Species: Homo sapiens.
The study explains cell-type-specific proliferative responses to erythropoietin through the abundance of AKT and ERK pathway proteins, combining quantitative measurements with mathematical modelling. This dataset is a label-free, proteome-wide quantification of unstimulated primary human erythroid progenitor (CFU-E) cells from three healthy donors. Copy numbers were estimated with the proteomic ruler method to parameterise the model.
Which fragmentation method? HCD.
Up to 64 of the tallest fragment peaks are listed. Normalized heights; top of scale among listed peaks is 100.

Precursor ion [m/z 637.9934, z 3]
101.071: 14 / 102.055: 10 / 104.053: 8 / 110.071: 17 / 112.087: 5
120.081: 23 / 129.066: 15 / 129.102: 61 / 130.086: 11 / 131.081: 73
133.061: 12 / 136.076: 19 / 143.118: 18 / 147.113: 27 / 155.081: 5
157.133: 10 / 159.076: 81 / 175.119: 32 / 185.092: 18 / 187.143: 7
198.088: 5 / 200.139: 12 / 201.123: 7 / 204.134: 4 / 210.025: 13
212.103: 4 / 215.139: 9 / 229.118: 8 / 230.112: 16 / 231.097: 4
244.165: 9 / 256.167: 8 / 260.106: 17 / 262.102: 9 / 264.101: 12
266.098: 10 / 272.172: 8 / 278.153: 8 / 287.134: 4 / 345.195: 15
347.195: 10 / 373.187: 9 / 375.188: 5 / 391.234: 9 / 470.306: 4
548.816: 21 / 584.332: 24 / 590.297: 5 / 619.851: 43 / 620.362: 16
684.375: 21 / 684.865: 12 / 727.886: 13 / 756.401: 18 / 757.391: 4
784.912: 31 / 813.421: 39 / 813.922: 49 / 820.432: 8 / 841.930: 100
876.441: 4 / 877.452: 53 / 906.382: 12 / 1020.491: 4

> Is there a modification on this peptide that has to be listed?
Negative.

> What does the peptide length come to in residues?
21 amino acid residues.

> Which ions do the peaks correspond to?
y1 = 175.119; y2 = 272.172; y10++ = 548.816; y11++ = 584.332; y12++ = 619.851; y13++ = 684.375; y14++ = 727.886; y15++ = 756.401; y16++ = 784.912; y17++ = 813.421; y18++ = 841.930; y19++ = 877.452; b2 = 159.076; b3 = 230.112; b4 = 287.134; b3-H2O = 212.103; a2 = 131.081; AG internal = 129.066; imm Q = 101.071; imm E = 102.055; imm R-NH3 = 112.087; y17++ M+1 = 813.922

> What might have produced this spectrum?
1) SAAGGGGSEAAGAEQALVRPR: secure, 99%

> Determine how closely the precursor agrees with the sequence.
The deviation from the calculated m/z of 637.9926 is +1.3 ppm.

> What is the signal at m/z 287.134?
Ion b4 is the peak at m/z 287.134: the first 4 residues (SAAG), charge 1+.

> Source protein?
Tumor suppressor candidate 2 (TUSC2, O75896), residues 16 to 36.

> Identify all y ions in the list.
y1, y2, y10, y11, y12, y13, y14, y15, y16, y17, y18 and y19.